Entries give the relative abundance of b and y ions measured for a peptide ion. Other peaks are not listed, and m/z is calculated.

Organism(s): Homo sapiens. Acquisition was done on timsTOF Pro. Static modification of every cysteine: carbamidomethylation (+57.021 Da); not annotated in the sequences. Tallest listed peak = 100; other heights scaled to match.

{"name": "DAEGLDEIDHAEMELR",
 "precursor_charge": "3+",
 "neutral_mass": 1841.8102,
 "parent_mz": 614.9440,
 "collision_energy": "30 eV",
 "mz": [288.203,373.135,417.246,443.216,500.729,548.286,557.271,621.793,677.329,679.306,735.848,748.366,764.359,828.880,885.425,1000.452,1113.536,1527.711],
 "rel_int": [59,91,35,64,58,46,56,41,33,76,100,46,77,98,33,84,43,26],
 "ann": ["y(2)","b(4)","y(3)","y(7)(2+)","y(8)(2+)","y(4)","y(9)(2+)","y(10)(2+)","y(5)","y(11)(2+)","y(12)(2+)","y(6)","y(13)(2+)","y(14)(2+)","y(7)","y(8)","y(9)","y(13)"]}

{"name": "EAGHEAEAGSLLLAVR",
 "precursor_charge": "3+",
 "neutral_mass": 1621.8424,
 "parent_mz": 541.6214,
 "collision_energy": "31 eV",
 "mz": [345.224,386.258,395.167,450.287,458.309,524.210,571.393,583.278,595.247,684.477,724.290,747.407,771.509,795.327,828.530,852.348,939.380,1052.464,1165.548],
 "rel_int": [39,42,44,38,58,59,99,46,56,39,45,36,49,53,59,32,100,12,27],
 "ann": ["y(3)","y(7)(2+)","b(4)","y(9)(2+)","y(4)","b(5)","y(5)","b(12)(2+)","b(6)","y(6)","b(7)","y(15)(2+)","y(7)","b(8)","y(8)","b(9)","b(10)","b(11)","b(12)"]}

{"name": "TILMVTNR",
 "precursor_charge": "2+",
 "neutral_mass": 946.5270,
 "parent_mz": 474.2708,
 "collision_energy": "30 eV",
 "mz": [215.139,328.223,390.210,489.278,558.332,620.318,733.403,846.487],
 "rel_int": [30,38,61,35,30,55,100,25],
 "ann": ["b(2)","b(3)","y(3)","y(4)","b(5)","y(5)","y(6)","y(7)"]}

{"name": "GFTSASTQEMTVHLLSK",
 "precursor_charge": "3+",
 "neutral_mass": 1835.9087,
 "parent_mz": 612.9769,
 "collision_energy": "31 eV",
 "mz": [347.229,460.313,597.372,696.440,722.877,766.393,797.488,816.917,845.909,928.528,1057.571,1373.709],
 "rel_int": [48,42,100,56,47,69,53,66,75,32,6,62],
 "ann": ["y(3)","y(4)","y(5)","y(6)","y(13)(2+)","y(14)(2+)","y(7)","y(15)(2+)","b(16)(2+)","y(8)","y(9)","y(12)"]}